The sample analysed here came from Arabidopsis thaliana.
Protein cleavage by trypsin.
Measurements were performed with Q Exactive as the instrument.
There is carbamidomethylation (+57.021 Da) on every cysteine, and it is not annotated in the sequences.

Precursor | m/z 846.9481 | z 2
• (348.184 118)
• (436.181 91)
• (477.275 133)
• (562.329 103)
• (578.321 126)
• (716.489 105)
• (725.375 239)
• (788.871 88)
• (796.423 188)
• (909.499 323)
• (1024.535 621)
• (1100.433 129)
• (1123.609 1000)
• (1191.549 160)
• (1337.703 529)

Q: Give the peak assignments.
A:
mz,ion
477.275,y5
578.321,y6
725.375,y7
796.423,y8
909.499,y9
1024.535,y10
1123.609,y11
1337.703,y13

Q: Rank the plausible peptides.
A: GLGQDVVDLAFTGSVSK, probability 99%

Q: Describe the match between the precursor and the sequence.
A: The calculated m/z equals 846.9438; accordingly, the error equals +5.1 ppm.

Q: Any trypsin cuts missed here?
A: There are none.